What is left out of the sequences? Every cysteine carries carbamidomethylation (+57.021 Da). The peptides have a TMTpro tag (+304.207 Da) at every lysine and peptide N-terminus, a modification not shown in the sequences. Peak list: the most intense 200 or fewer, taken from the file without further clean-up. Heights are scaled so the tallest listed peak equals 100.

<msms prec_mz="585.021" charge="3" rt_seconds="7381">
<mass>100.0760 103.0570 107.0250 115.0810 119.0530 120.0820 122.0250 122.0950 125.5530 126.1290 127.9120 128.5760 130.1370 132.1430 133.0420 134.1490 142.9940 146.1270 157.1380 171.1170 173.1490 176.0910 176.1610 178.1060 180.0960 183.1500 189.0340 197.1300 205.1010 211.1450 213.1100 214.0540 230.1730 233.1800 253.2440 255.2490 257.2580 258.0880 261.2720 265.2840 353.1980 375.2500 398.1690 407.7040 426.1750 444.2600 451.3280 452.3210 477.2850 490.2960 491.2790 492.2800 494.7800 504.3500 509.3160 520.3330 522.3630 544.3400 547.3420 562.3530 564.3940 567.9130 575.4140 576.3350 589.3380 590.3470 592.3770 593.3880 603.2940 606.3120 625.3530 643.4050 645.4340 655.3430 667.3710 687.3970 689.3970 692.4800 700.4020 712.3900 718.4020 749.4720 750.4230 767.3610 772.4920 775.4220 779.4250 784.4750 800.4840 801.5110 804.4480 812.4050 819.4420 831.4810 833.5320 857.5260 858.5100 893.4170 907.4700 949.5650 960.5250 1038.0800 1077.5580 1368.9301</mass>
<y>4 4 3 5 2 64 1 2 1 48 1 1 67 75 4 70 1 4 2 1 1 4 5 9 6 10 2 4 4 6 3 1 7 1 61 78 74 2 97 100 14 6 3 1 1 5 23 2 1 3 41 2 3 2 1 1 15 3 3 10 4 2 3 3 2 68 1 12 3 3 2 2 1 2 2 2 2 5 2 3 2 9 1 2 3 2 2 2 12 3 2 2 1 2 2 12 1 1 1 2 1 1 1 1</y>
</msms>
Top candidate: ADVPLGFGVAAK - near certain, 99%
PTMs: only the fixed ones; Formula: C69[13C]14H135N15[15N]4O21; Matched intensity: 46%; Bonds covered: 9 of 11; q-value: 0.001; Neutral mass: 1752.041 Da; Termini: one end was not made by the enzyme
Peak labels:
* 451.3280 = y1
* 522.3630 = y2
* 593.3880 = y3
* 749.4720 = y5
* 375.2500 = y5++
* 477.2850 = y7++
* 689.3970 = y11++
* 491.2790 = b2
* 590.3470 = b3
* 687.3970 = b4
* 800.4840 = b5
* 504.3500 = y2-H2O
* 562.3530 = a3
* 772.4920 = a5
* 120.0820 = imm(F)
* 126.1290 = reporter
* 130.1370 = reporter
* 132.1430 = reporter
* 134.1490 = reporter
* 492.2800 = b2 M+1

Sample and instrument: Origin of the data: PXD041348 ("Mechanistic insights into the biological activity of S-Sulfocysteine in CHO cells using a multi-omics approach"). Species of origin: Cricetulus griseus. Conditions of this sample: run type: fraction series; strain: CHO-K1 GS; material: cells; extract: tryptic peptides, high pH reversed-phase fraction; fraction: fraction 3. Proteins were digested with trypsin. Instrument of acquisition: timsTOF Pro.